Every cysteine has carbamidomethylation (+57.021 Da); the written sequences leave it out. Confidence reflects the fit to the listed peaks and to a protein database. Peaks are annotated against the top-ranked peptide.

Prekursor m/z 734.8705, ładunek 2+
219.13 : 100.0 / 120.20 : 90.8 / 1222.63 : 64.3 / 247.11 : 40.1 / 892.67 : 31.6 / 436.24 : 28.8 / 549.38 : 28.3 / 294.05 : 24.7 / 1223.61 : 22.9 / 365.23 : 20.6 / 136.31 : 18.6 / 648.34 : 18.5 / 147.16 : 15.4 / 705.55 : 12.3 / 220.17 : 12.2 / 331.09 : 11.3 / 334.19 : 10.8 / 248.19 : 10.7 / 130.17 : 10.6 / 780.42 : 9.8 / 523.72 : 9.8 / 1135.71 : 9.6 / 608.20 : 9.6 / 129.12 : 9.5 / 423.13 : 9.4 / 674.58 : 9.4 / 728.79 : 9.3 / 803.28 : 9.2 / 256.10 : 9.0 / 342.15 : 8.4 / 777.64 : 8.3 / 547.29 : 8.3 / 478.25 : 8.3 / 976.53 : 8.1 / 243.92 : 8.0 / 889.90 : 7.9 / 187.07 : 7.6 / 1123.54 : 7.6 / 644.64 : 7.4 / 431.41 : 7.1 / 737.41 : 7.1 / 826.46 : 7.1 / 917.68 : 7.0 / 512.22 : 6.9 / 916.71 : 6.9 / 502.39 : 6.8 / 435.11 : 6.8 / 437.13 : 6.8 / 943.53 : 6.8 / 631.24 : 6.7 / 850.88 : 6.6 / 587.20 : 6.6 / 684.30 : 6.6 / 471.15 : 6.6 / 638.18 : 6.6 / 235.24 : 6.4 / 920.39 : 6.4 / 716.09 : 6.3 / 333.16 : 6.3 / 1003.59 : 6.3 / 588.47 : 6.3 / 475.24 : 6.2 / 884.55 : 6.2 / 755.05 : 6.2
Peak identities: y1 +K 147.16, y2 +F 294.05, y3 +A 365.23, y4 +A 436.24, y5 +I 549.38, y6 +V 648.34, y7 +E 777.64, y8 +D 892.67, y10 +DQ 1135.71, y11 +S 1222.63, b2 +VF 247.11, b3 +S 334.19, b8 920.39, y1-H2O 129.12, y1-NH3 130.17, y9-NH3 1003.59, b7-H2O 803.28, a2 219.13, immonium F 120.20, y4 13C 437.13, y11 13C 1223.61
Candidates, best first: {"VFSDQDEVIAAFK": "almost certain, 99%"}
Modified residues: none; Mass error: +1.3 ppm; Explained intensity: 62%; Bonds covered: 10 of 12; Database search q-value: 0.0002; Organism: Methylorubrum extorquens; Precursor neutral mass: 1467.726 Da; Stretches of unproven order: V1-F2, D4-Q5

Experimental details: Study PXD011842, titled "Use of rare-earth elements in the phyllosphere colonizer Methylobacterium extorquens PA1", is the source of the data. Sample organism: Methylorubrum extorquens PA1. Recorded for this sample: strain: PA1; material: bacterial cells. The enzyme used for digestion was trypsin. The instrument was Orbitrap Fusion, and the fragmentation method was HCD. MS2 resolution: low (0.5 m/z tolerance).